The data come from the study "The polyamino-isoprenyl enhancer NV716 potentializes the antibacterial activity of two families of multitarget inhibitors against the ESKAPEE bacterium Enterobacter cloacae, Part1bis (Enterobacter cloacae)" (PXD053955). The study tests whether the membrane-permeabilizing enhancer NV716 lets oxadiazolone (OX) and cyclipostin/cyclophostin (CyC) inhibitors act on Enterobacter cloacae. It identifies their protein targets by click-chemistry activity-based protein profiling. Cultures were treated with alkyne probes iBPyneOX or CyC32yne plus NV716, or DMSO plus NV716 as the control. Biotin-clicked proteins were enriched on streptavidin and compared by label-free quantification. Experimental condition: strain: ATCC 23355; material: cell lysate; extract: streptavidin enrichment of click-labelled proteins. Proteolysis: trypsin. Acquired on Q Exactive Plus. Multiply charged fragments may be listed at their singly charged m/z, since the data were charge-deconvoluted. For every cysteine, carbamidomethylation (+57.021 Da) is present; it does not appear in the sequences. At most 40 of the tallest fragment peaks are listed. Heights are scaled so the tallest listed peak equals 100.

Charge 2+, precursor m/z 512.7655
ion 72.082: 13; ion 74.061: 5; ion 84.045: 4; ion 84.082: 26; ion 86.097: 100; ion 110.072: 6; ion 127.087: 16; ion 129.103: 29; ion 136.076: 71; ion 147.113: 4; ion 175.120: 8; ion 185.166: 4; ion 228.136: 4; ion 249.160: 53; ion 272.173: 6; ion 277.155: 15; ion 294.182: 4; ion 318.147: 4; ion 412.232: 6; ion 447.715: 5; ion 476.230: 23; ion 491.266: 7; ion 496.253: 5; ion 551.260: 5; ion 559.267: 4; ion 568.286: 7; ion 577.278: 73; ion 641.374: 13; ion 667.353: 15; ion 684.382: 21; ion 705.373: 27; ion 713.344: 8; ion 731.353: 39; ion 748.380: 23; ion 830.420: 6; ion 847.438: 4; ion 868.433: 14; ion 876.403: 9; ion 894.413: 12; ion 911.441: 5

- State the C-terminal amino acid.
  Arginine [R].

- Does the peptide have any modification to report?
  Yes, the following: carbamylation on K3 and oxidation on M6.

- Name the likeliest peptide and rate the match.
  IYK[Carbamyl]TGM[Oxidation]PR (probable, 90%)

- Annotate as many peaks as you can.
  {"74.061": "imm T", "86.097": "imm L/I", "136.076": "imm Y", "175.120": "y1", "249.160": "a2", "272.173": "y2", "277.155": "b2", "412.232": "y4-CH4SO", "447.715": "y7-NH3^2", "476.230": "y4", "559.267": "y5-H2O", "577.278": "y5", "684.382": "y6-CH4SO", "731.353": "y6-NH3", "748.380": "y6", "894.413": "y7-NH3", "911.441": "y7"}

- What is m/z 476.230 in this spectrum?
  The peak at m/z 476.230 is y4: the last 4 residues (GMPR), charge 1+.

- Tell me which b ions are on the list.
  b2.

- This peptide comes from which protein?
  L-threonine dehydratase catabolic TdcB (tdcB, A0A427KR80), residues 25 to 32; number of other genes with the same peptide: 6.